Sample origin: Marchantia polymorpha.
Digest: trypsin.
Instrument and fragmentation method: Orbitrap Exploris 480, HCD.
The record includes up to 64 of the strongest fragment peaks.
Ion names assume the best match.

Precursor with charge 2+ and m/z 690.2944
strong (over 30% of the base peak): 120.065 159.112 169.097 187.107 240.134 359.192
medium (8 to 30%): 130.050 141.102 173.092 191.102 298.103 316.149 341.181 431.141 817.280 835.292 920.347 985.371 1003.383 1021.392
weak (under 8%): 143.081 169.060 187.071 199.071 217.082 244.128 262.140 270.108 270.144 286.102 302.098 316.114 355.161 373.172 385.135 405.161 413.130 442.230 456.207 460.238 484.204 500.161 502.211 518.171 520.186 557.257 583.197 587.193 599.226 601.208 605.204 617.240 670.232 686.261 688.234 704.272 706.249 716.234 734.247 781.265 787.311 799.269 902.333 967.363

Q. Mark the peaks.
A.
y1: 120.065
AA internal: 143.081
a2: 159.112
EG-H2O internal: 169.060
b2-H2O: 169.097
y2-H2O: 173.092
EG internal: 187.071
b2: 187.107
y2: 191.102
TD-H2O internal: 199.071
TD internal: 217.082
PAA internal: 240.134
y3-H2O: 244.128
y3: 262.140
TPA internal: 270.144
EGE-H2O internal: 298.103
GED internal: 302.098
EGE internal: 316.114
b3: 316.149
y4-H2O: 341.181
b4-H2O: 355.161
y4: 359.192
b4: 373.172
STDT internal: 405.161
EGED internal: 431.141
y5-H2O: 442.230
y5: 460.238
b5-H2O: 484.204
b5: 502.211
y6-H2O: 557.257
b6-H2O: 599.226
b6: 617.240
b7-H2O: 686.261
b7: 704.272
b8-H2O: 787.311
b9-H2O: 902.333
b9: 920.347
b10-H2O: 1003.383
b10: 1021.392

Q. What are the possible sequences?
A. SVEGEDSTDTPAAT (confidence 0.99)